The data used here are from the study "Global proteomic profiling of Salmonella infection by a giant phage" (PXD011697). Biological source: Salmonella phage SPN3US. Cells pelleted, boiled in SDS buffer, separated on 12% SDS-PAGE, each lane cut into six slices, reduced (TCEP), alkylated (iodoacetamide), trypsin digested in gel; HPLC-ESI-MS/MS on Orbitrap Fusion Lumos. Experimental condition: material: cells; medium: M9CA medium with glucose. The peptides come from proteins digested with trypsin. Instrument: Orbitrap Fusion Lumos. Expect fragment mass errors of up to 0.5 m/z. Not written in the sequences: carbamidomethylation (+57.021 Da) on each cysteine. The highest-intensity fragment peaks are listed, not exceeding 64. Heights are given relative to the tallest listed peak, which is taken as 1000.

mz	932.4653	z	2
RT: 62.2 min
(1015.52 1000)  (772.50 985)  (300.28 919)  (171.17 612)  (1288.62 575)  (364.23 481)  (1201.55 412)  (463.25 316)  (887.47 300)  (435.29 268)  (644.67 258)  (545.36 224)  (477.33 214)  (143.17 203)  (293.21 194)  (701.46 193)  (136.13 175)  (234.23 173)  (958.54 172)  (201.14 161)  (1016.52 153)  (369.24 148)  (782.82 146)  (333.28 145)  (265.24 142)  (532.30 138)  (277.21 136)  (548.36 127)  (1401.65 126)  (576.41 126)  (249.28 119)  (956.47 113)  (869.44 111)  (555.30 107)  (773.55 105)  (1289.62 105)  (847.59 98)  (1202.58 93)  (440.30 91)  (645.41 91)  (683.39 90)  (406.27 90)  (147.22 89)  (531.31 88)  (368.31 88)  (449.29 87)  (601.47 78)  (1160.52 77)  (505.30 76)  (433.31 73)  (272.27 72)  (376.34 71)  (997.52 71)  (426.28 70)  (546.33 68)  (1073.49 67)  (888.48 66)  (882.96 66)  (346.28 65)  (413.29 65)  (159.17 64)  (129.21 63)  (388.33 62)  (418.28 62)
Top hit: VAEYLSWGADARPDVSK (prob. 0.99)
Modifications: none | Molecular formula: C83H126N22O27 | Precursor error: -0.1 ppm | Intensity explained: 70% | Bonds covered: 15 of 16 | Protein: Uncharacterized protein (SPN3US_0022, G5DEB5) | Order not fixed by the main ion series: P13-D14
Assigned peaks:
ion	m/z
y10	1015.52
y7	772.50
b3	300.28
b2	171.17
y12	1288.62
y11	1201.55
b4	463.25
y8	887.47
a4	435.29
y5	545.36
a2	143.17
y6	701.46
immonium Y	136.13
y2	234.23
y9	958.54
y10 M+1	1016.52
y3	333.28
a5	548.36
y13	1401.65
b5	576.41
y8-H2O	869.44
y7 M+1	773.55
y12 M+1	1289.62
y15 2+	847.59
y11 M+1	1202.58
b6-H2O	645.41
y6-H2O	683.39
y1	147.22
y11 2+	601.47
a3	272.27
y10-H2O	997.52
y5 M+1	546.33
y16 2+	882.96
immonium W	159.17
y1-H2O	129.21